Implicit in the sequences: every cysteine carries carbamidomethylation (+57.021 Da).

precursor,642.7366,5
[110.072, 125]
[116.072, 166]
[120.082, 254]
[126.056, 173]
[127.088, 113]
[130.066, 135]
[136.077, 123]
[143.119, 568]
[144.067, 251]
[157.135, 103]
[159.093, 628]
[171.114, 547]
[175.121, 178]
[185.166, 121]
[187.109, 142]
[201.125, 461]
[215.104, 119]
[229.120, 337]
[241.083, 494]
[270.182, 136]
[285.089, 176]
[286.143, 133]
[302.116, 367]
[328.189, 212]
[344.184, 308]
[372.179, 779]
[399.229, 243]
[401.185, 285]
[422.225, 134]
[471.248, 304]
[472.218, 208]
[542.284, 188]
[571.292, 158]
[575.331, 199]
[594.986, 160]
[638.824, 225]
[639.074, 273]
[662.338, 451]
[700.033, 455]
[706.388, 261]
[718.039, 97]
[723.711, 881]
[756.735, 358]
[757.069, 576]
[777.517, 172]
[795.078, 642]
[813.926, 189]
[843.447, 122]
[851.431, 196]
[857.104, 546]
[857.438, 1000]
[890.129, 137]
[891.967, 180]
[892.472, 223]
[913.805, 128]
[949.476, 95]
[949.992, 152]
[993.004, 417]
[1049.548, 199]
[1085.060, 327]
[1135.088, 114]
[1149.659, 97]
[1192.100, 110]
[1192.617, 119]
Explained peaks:
ion	m/z
y(1) +R	175.121
y(7)	706.388
y(8) +H	843.447
y(8)(2+)	422.225
y(14)(2+)	813.926
y(16)(2+) +GV	891.967
y(16)(3+)	594.986
y(17)(2+) +D	949.476
y(18)(2+) +S	993.004
y(18)(3+)	662.338
y(19)(2+) +L	1049.548
y(19)(3+)	700.033
y(20)(2+) +A	1085.060
y(20)(3+)	723.711
y(21)(3+) +V	756.735
y(22)(2+) +D	1192.100
y(22)(3+)	795.078
y(23)(3+) +W	857.104
y(24)(3+) +V	890.129
y(25)(3+) +A	913.805
b(1) +[Acetyl]-T	144.067
b(3) +DL	372.179
b(4) +V	471.248
b(5) +A	542.284
b(2)-H2O	241.083
a(1)	116.072
a(3)	344.184
int(VA-CO)	143.119
int(VA)	171.114
int(DV-CO)	187.109
int(LS)	201.125
int(DV)	215.104
int(DL)	229.120
int(VAV)	270.182
int(DVA)	286.143
int(WD)	302.116
int(DLV)	328.189
int(DLVA)	399.229
int(VWD)	401.185
H immonium	110.072
F immonium	120.082
W immonium	159.093
y(21)(3+) M+1	757.069
y(23)(3+) M+1	857.438
y(16)(2+) M+1	892.472
Interpretation: [Acetyl]-TDLVAVWDVALSDGVHKIEFEHGTTSGKR
Certainty: 0.99
Modified residues: acetylation on the N-terminus | Formula: C142H221N39O46 | Calculated monoisotopic mass: 3208.6153 Da | Intensity explained: 83% | Measured neutral mass: 3208.647 Da

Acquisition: Sample organism: Homo sapiens. The sample: extract: whole proteome; method: triplex SILAC (light/medium/heavy), basic reversed-phase fractionation, Q Exactive; silac mix: light DMSO, medium lenalidomide 1 uM, heavy lenalidomide 10 uM; fraction: 19. Proteolysis was carried out with trypsin. Peptides were fragmented with HCD.